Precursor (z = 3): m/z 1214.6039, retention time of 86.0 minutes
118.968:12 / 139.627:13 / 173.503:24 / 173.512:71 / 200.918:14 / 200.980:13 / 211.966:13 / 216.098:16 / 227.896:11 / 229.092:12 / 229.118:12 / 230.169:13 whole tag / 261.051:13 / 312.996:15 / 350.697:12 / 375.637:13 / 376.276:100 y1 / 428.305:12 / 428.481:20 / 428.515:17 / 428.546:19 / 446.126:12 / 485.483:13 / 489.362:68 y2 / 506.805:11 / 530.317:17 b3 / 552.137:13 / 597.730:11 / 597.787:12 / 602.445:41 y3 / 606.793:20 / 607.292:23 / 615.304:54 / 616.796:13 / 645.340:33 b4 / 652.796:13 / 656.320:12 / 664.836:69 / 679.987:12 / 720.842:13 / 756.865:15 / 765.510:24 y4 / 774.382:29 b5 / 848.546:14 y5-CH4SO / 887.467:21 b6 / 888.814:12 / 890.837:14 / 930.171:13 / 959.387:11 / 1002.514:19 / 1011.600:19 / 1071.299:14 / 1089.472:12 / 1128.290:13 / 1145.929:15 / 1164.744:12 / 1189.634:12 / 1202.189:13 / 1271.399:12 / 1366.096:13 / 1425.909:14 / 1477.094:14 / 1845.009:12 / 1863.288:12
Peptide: [+229.1629]-NSVDELNNNVEAVSQTSSSSFQYM[+15.9949]YLLK[+229.1629] (confidence 90%)
Chemical formula: C152[13C]8H251N37[15N]2O55S
Calculated monoisotopic mass: 3640.7973 Da
Error: -2.0 ppm
Backbone bonds with an ion: 8 of 27
Species: Homo sapiens

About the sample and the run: Organism of origin: Homo sapiens. Recorded for this sample: material: pituitary tumour tissue; clinical group: non-functioning pituitary tumour; extract: TiO2 phosphopeptide enrichment; tmt channels: non-invasive/non-recurrent (126), invasive (127, 129), recurrent (130); fraction: bRPLC fraction 12. Protease for the digest: trypsin. Instrument: LTQ Orbitrap, HCD.